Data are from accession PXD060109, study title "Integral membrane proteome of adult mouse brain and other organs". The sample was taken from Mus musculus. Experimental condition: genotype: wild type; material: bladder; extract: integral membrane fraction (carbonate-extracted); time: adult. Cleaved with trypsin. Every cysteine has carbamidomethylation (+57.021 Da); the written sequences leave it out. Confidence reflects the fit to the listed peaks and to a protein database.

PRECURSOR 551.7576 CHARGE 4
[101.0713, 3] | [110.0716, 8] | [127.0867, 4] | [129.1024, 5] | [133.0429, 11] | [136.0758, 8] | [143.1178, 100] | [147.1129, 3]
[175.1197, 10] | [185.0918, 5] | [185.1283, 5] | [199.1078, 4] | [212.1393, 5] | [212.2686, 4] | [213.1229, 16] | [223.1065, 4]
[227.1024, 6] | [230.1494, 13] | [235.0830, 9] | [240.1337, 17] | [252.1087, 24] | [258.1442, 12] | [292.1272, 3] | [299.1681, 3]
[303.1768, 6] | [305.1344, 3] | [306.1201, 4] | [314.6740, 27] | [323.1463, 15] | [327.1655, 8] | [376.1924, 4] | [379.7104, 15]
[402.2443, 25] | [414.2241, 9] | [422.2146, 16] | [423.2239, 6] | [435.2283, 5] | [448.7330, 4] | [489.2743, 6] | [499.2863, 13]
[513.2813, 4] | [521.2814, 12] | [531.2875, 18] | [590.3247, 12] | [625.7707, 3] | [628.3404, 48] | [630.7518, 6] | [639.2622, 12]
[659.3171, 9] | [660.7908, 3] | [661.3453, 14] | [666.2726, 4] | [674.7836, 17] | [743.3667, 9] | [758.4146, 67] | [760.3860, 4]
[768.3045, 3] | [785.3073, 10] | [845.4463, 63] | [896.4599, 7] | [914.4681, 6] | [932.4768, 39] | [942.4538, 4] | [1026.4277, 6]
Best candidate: NHAVVCQGCHNAIDPEVQR, secure
Modified residues: only the fixed ones | Mass error: +0.1 ppm | Intensity explained: 36% | Bonds covered: 13 of 18 | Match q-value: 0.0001 | Neutral mass: 2203.001 Da | Residues the ladder does not order: N1-H2, C6-C9, H10-N11
Explained peaks:
[101.0713, 3] = imm(Q) | [110.0716, 8] = imm(H) | [127.0867, 4] = ? | [129.1024, 5] = ? | [133.0429, 11] = imm(C(cam)) | [136.0758, 8] = ? | [143.1178, 100] = ? | [147.1129, 3] = ?
[175.1197, 10] = y1 | [185.0918, 5] = ? | [185.1283, 5] = ? | [199.1078, 4] = ? | [212.1393, 5] = ? | [212.2686, 4] = ? | [213.1229, 16] = ? | [223.1065, 4] = ?
[227.1024, 6] = ? | [230.1494, 13] = ? | [235.0830, 9] = b2-NH3 | [240.1337, 17] = ? | [252.1087, 24] = b2 | [258.1442, 12] = ? | [292.1272, 3] = ? | [299.1681, 3] = internal NAI
[303.1768, 6] = y2 | [305.1344, 3] = b3-H2O | [306.1201, 4] = b3-NH3 | [314.6740, 27] = y5^2 | [323.1463, 15] = b3 | [327.1655, 8] = ? | [376.1924, 4] = ? | [379.7104, 15] = ?
[402.2443, 25] = y3 | [414.2241, 9] = ? | [422.2146, 16] = b4 | [423.2239, 6] = ? | [435.2283, 5] = ? | [448.7330, 4] = ? | [489.2743, 6] = ? | [499.2863, 13] = ?
[513.2813, 4] = y4-H2O | [521.2814, 12] = b5 | [531.2875, 18] = y4 | [590.3247, 12] = ? | [625.7707, 3] = ? | [628.3404, 48] = y5 | [630.7518, 6] = b11-NH3^2 | [639.2622, 12] = b11^2
[659.3171, 9] = ? | [660.7908, 3] = ? | [661.3453, 14] = ? | [666.2726, 4] = b12-NH3^2 | [674.7836, 17] = b12^2 | [743.3667, 9] = y6 | [758.4146, 67] = ? | [760.3860, 4] = ?
[768.3045, 3] = ? | [785.3073, 10] = ? | [845.4463, 63] = ? | [896.4599, 7] = ? | [914.4681, 6] = ? | [932.4768, 39] = ? | [942.4538, 4] = ? | [1026.4277, 6] = b9